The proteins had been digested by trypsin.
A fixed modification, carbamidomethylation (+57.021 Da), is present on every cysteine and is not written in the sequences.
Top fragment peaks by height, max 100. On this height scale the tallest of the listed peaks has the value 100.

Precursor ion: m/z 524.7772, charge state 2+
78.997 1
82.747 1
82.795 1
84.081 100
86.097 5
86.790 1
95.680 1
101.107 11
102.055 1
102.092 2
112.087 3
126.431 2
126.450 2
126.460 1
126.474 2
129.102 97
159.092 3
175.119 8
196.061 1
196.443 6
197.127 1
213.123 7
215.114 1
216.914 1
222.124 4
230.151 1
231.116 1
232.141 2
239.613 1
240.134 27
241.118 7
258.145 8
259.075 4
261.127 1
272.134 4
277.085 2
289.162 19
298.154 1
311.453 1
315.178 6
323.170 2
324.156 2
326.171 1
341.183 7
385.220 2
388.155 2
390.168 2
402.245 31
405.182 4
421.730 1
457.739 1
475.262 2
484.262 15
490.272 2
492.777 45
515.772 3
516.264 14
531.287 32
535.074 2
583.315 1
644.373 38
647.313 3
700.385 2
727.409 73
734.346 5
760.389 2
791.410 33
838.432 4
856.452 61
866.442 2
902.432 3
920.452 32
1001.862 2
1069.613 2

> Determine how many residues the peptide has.
9 residues long.

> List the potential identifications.
KEM[Oxidation]LELGGR
ID confidence: near certain, 99%

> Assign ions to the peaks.
84.08: imm. K-NH3, 86.10: imm. L/I, 101.11: a1, 102.06: imm. E, 112.09: imm. R-NH3, 175.12: y1, 215.11: y2-NH3, 230.15: a2, 232.14: y2, 240.13: b2-H2O, 241.12: b2-NH3, 258.15: b2, 272.13: y3-NH3, 289.16: y3, 324.16: b5²⁺, 341.18: b3-CH4SO, 385.22: y4-NH3, 388.16: b3-NH3, 390.17: internal-EM[Oxidation]L, 402.25: y4, 405.18: b3, 492.78: parent-CH4SO²⁺, 515.77: parent-H2O²⁺, 516.26: parent-NH3²⁺, 531.29: y5, 644.37: y6, 647.31: b5, 727.41: y7-CH4SO, 760.39: b6, 791.41: y7, 856.45: y8-CH4SO, 902.43: y8-H2O, 920.45: y8

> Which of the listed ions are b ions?
b2, b3, b5 and b6.

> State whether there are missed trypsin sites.
No cut occurred after K1, so the count is 1.

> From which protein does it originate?
BTB domain-containing protein (SMACR_07310, A0A8S8ZHR1), residues 188 to 196.

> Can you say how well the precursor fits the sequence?
Calculated m/z 524.7764 implies an error of +1.5 ppm.